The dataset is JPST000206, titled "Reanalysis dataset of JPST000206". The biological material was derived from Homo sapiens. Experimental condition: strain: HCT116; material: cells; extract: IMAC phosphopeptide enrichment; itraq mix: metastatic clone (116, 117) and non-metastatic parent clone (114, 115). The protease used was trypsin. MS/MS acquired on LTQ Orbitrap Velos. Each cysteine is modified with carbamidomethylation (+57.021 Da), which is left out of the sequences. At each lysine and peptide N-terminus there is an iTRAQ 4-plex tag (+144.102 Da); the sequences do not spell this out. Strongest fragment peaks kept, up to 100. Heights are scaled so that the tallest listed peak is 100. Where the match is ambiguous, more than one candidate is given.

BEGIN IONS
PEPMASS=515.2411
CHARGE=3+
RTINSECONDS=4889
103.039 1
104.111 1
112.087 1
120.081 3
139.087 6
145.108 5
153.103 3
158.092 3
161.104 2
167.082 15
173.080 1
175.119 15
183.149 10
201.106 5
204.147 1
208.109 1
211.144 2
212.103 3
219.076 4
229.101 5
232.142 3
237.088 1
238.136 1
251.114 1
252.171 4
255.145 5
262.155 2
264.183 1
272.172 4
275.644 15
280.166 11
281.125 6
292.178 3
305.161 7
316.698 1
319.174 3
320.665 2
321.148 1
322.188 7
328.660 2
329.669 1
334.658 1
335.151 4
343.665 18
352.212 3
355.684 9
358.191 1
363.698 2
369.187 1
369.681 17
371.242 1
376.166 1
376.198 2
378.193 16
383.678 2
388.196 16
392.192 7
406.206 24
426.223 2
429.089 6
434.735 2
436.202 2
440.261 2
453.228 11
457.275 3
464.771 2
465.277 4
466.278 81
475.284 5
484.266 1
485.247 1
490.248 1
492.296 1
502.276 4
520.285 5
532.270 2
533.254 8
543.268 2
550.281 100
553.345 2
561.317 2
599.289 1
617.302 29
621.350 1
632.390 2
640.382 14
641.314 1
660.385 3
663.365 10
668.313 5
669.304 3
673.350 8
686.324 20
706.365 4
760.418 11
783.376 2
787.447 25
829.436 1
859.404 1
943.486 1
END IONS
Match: SSSPNS[Phospho]PLPMFR (prob. 99%)
Explained intensity: 47%
Bond coverage: 10 of 11
Protein: C-myc promoter-binding protein (DENND4A, Q7Z401)
Protein's organism: Homo sapiens
Neutral mass: 1542.701 Da
Peak labels: 550.281: y4 | 617.302: b5 | 406.206: b3 | 686.324: b6-H3PO4 | 388.196: b3-H2O | 175.119: y1 | 275.644: y4 2+ | 760.418: y6 | 453.228: y3 | 183.149: int PL-CO | 663.365: y5 | 533.254: y4-NH3 | 322.188: y2 | 305.161: y2-NH3 | 145.108: intact tag | 229.101: int PM | 201.106: int PM-CO | 232.142: b1 | 212.103: int PN | 319.174: b2 | 158.092: y1-NH3 | 120.081: imm F | 211.144: int PL | 436.202: y3-NH3 | 532.270: y4-H2O | 783.376: b7-H3PO4 | 943.486: y8-H3PO4 | 376.166: int PMF | 485.247: b4-H2O | 599.289: b5-H2O | 112.087: imm R-NH3 | 204.147: a1 | 829.436: y7-H3PO4